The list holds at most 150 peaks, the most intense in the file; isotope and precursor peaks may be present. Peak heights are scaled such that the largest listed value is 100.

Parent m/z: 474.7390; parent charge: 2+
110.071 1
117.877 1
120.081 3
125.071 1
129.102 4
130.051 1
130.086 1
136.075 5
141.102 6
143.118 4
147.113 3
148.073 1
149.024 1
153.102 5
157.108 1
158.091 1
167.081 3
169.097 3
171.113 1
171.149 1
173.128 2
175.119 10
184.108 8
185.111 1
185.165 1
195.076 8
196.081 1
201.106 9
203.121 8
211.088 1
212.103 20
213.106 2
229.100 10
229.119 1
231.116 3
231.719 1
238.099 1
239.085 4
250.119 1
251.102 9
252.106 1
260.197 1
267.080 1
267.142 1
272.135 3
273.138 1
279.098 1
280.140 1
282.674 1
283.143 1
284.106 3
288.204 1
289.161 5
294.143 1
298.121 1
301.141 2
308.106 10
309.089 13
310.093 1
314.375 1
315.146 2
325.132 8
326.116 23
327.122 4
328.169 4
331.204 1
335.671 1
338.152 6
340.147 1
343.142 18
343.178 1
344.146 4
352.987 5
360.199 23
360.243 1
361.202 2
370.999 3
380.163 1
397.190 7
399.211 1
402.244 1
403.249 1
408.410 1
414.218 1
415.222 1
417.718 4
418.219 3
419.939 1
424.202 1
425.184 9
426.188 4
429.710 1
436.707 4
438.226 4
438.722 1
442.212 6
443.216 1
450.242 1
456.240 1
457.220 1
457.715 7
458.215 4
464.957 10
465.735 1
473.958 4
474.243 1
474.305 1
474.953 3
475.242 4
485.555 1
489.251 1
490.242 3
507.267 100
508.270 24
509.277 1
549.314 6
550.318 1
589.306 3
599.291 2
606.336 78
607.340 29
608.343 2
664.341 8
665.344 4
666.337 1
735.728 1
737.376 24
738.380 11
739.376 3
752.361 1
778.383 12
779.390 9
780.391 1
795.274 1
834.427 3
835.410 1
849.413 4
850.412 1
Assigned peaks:
mz,ion
175.119,y1+ +R
289.161,y2+ +N
360.199,y3+ +A
507.267,y4+ +F
606.336,y5+ +V
737.376,y6+ +M
834.427,y7+ +P
417.718,y7++
212.103,b2+ +NP
343.142,b3+ +M
442.212,b4+ +V
157.108,y1-H2O+
158.091,y1-NH3+
272.135,y2-NH3+
490.242,y4-NH3+
589.306,y5-NH3+
195.076,b2-NH3+
325.132,b3-H2O+
326.116,b3-NH3+
424.202,b4-H2O+
425.184,b4-NH3+
184.108,a2+
315.146,a3+
414.218,a4+
465.735,parent-H2O++
201.106,internal PM-CO
203.121,internal MV-CO
229.100,internal PM
231.116,internal MV
328.169,internal PMV
120.081,imm(F)
185.111,a2+ iso1
196.081,b2-NH3+ iso1
213.106,b2+ iso1
273.138,y2-NH3+ iso1
327.122,b3-NH3+ iso1
344.146,b3+ iso1
361.202,y3+ iso1
418.219,y7++ iso1
426.188,b4-NH3+ iso1
443.216,b4+ iso1
508.270,y4+ iso1
509.277,y4+ iso2
607.340,y5+ iso1
608.343,y5+ iso2
738.380,y6+ iso1
739.376,y6+ iso2
Top hit: NPMVFANR - 0.99
Modifications: none | Chemical formula: C41H65N13O11S | Mass error: -1.3 ppm | Bonds covered: 7 of 7 | Precursor neutral mass: 947.463 Da | Residues the ladder does not order: none

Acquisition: Derived from Homo sapiens. Precursor fragmentation: HCD.